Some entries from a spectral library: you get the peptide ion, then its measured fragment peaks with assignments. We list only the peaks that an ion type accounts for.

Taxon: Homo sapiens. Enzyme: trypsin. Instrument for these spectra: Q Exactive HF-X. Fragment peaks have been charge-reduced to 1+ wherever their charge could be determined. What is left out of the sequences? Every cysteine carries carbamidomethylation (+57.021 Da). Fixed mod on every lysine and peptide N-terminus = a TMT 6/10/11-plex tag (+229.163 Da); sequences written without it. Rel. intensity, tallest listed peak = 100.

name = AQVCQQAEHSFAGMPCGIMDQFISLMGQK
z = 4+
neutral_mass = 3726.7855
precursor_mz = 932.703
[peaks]
Masse 1643.781 Int. 100 b13 / Masse 1774.821 Int. 89 b14 / Masse 561.356 Int. 59 y3 / Masse 692.396 Int. 38 y4 / Masse 376.276 Int. 36 y1
Masse 892.513 Int. 33 y6 / Masse 1586.760 Int. 31 b12 / Masse 2088.924 Int. 30 b17 / Masse 1746.826 Int. 25 a14 / Masse 230.170 Int. 24 cleaved tag
Masse 1368.653 Int. 24 b10 / Masse 1281.620 Int. 20 b9 / Masse 120.081 Int. 19 Imm-F / Masse 1497.711 Int. 18 b11-18 / Masse 315.113 Int. 15 internal PCG
Masse 1144.562 Int. 15 b8 / Masse 1515.722 Int. 14 b11 / Masse 805.481 Int. 13 y5 / Masse 1005.596 Int. 12 y7 / Masse 504.335 Int. 12 y2
Masse 674.264 Int. 10 internal PCGIMD / Masse 1350.644 Int. 9 b10-18 / Masse 428.196 Int. 9 internal PCGI / Masse 1487.727 Int. 8 a11 / Masse 258.091 Int. 8 internal PC
Masse 244.093 Int. 8 internal DQ / Masse 1626.768 Int. 8 b13-17 / Masse 110.071 Int. 8 Imm-H / Masse 1340.657 Int. 7 a10 / Masse 375.133 Int. 7 internal MDQ
Masse 104.053 Int. 6 Imm-M / Masse 944.480 Int. 6 b6 / Masse 101.071 Int. 5 Imm-Q / Masse 487.308 Int. 4 y2-17 / Masse 528.335 Int. 4 b3
Masse 201.124 Int. 4 internal IS
Chance of being right: 99%

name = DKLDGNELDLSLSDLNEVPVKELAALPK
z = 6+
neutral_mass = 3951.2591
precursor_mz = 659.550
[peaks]
Masse 1458.785 Int. 100 b9 / Masse 473.329 Int. 90 y2 / Masse 1230.675 Int. 55 b7 / Masse 1523.994 Int. 53 y10 / Masse 376.276 Int. 31 y1
Masse 1640.891 Int. 29 b11-18 / Masse 1101.631 Int. 25 b6 / Masse 230.170 Int. 24 cleaved tag / Masse 1571.869 Int. 21 b10 / Masse 930.567 Int. 20 b4
Masse 1658.903 Int. 19 b11 / Masse 683.430 Int. 18 internal PVKE / Masse 237.168 Int. 17 y2^2 / Masse 1343.759 Int. 17 b8 / Masse 1974.045 Int. 16 b14
Masse 1202.679 Int. 13 a7 / Masse 867.550 Int. 13 y12-18^2 / Masse 201.123 Int. 10 internal LS / Masse 102.055 Int. 8 Imm-E / Masse 554.387 Int. 8 internal PVK
Masse 244.093 Int. 7 internal NE / Masse 796.514 Int. 6 internal PVKEL / Masse 586.413 Int. 6 y3 / Masse 229.118 Int. 5 internal LD / Masse 298.140 Int. 5 internal DLS-18
Masse 728.488 Int. 5 y5 / Masse 1753.976 Int. 5 b12-18 / Masse 657.451 Int. 5 y4 / Masse 1440.769 Int. 4 b9-18 / Masse 1956.035 Int. 4 b14-18
Masse 316.150 Int. 4 internal DLS / Masse 987.589 Int. 4 b5 / Masse 226.082 Int. 3 internal NE-18 / Masse 183.113 Int. 3 internal LS-18 / Masse 343.161 Int. 3 internal DLN
Chance of being right: 99%

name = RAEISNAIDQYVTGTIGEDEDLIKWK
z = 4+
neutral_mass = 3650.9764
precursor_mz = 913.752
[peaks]
Masse 1199.659 Int. 100 b9 / Masse 1327.718 Int. 75 b10 / Masse 1690.945 Int. 43 y10 / Masse 2063.145 Int. 36 y14 / Masse 1490.781 Int. 34 b11
Masse 971.546 Int. 30 b7 / Masse 1962.100 Int. 26 y13 / Masse 1145.782 Int. 26 y5 / Masse 230.170 Int. 18 cleaved tag / Masse 1462.787 Int. 18 a11
Masse 1084.632 Int. 18 b8 / Masse 943.553 Int. 17 a7 / Masse 376.276 Int. 17 y1 / Masse 1389.852 Int. 16 y7 / Masse 919.614 Int. 16 y3
Masse 900.511 Int. 16 b6 / Masse 1299.723 Int. 16 a10 / Masse 1804.030 Int. 14 y11 / Masse 136.076 Int. 13 Imm-Y / Masse 562.356 Int. 13 y2
Masse 2162.213 Int. 13 y15 / Masse 1589.850 Int. 11 b12 / Masse 1504.881 Int. 10 y8 / Masse 1905.077 Int. 9 y12 / Masse 1260.809 Int. 7 y6
Masse 1032.697 Int. 7 y4 / Masse 244.093 Int. 7 internal DQ / Masse 1944.088 Int. 7 y13-18 / Masse 1056.637 Int. 6 a8 / Masse 2045.132 Int. 6 y14-18
Masse 2325.277 Int. 5 y16 / Masse 1633.921 Int. 5 y9 / Masse 1830.957 Int. 5 b15-18 / Masse 1561.852 Int. 4 a12 / Masse 586.352 Int. 4 b3
Masse 1672.892 Int. 4 b13-18 / Masse 1310.693 Int. 3 b10-17 / Masse 1182.636 Int. 3 b9-17 / Masse 260.124 Int. 3 internal TGT / Masse 1473.762 Int. 3 b11-17
Chance of being right: 99%

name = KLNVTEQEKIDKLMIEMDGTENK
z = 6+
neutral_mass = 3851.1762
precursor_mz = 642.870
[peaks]
Masse 2829.694 Int. 100 b16 / Masse 2587.567 Int. 86 b14 / Masse 3075.761 Int. 71 b18 / Masse 490.319 Int. 56 y2 / Masse 376.275 Int. 47 y1
Masse 230.170 Int. 46 cleaved tag / Masse 2700.652 Int. 40 b15 / Masse 2456.529 Int. 39 b13 / Masse 3132.783 Int. 34 b19 / Masse 102.055 Int. 23 Imm-E
Masse 1986.185 Int. 22 b11 / Masse 2343.441 Int. 22 b12 / Masse 619.362 Int. 18 y3 / Masse 3215.819 Int. 17 b20-18 / Masse 2801.702 Int. 17 a16
Masse 2559.573 Int. 15 a14 / Masse 2960.736 Int. 13 b17 / Masse 2672.656 Int. 13 a15 / Masse 814.555 Int. 11 b3 / Masse 2428.532 Int. 11 a13
Masse 473.292 Int. 10 y2-17 / Masse 104.053 Int. 9 Imm-M / Masse 601.351 Int. 9 y3-18 / Masse 913.624 Int. 8 b4 / Masse 1143.713 Int. 8 b6
Masse 885.628 Int. 7 a4 / Masse 3057.741 Int. 7 b18-18 / Masse 1758.074 Int. 6 b9 / Masse 1014.671 Int. 6 b5 / Masse 587.427 Int. 5 b1
Masse 602.330 Int. 4 y3-17
Chance of being right: 99%